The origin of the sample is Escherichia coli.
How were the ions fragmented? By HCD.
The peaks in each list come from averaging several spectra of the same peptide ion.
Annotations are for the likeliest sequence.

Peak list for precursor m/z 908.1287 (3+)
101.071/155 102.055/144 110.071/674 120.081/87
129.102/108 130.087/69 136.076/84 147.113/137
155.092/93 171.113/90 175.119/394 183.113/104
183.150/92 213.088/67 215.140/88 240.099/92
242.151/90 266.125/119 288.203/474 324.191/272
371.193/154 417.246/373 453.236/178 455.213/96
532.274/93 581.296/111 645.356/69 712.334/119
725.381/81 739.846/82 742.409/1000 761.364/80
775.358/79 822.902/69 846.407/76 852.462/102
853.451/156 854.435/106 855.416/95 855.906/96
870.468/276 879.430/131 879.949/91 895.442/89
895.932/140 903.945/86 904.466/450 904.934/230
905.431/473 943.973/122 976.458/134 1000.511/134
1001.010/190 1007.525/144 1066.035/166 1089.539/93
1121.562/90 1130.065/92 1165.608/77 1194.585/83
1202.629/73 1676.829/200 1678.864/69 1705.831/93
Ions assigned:
175.12: y1+
288.20: y2+
417.25: y3+
532.27: y4+
645.36: y5+
742.41: y6+
870.47: y7+
1007.53: y8+
725.38: y6-NH3+
852.46: y7-H2O+
324.19: b3-NH3+
453.24: b4-NH3+
581.30: b5-NH3+
101.07: a1+
266.13: internal HQ
371.19: internal LEQ
455.21: internal PLDE
102.06: Imm-E
110.07: Imm-H
Best match: QVLEQM(+15.99)LELLSQESAHQPLDEIR
Match confidence: 90%
Modified residues: oxidation on M6; Explained intensity: 47%; Bonds covered: 8 of 22; From protein: Acetolactate synthase isozyme 3 large subunit (ilvI, P00893); Position in protein: 326-348; Protein's organism: Escherichia coli